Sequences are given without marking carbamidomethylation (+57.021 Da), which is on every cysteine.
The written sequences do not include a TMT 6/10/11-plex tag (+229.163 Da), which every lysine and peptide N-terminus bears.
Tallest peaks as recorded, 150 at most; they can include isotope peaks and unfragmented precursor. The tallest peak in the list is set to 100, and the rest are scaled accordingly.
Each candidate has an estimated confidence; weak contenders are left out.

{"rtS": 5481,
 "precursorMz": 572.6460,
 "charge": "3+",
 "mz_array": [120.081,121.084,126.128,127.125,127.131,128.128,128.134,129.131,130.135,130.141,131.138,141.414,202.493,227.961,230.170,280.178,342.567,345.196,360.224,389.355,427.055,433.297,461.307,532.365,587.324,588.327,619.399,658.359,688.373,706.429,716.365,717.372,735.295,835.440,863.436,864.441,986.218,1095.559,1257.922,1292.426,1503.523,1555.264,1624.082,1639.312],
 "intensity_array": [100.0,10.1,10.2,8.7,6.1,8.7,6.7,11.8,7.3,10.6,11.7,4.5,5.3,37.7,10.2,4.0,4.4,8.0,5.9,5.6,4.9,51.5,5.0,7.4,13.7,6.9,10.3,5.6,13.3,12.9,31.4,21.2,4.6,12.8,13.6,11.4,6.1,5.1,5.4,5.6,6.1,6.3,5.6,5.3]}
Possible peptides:
1) DLEEFFSSVGK, probability 99%
PTMs: only the fixed ones; Share of listed intensity explained: 76%; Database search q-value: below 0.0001; From protein: Caper, isoform A (Caper, Q9VM49)
Fragment matches: 120.081 -> immonium F | 121.084 -> immonium F 13C | 126.128 -> reporter | 127.125 -> reporter | 127.131 -> reporter | 128.128 -> reporter | 128.134 -> reporter | 129.131 -> reporter | 130.135 -> reporter | 130.141 -> reporter | 131.138 -> reporter | 230.170 -> tag ion | 345.196 -> b1 | 433.297 -> y2 | 532.365 -> y3 | 587.324 -> b3 | 588.327 -> b3 13C | 619.399 -> y4 | 688.373 -> a4 | 706.429 -> y5 | 716.365 -> b4 | 717.372 -> b4 13C | 835.440 -> a5 | 863.436 -> b5 | 864.441 -> b5 13C

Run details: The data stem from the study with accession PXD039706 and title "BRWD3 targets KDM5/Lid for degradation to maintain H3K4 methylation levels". Source organism: Drosophila melanogaster. Experimental condition: material: embryos; time: 18-24 h after egg laying; extract: anti-HA immunoprecipitation; mixed conditions: BRWD3-HA IP and Oregon-R control IP, 3 replicates each. Digest: trypsin. Acquisition: HCD on Orbitrap Fusion.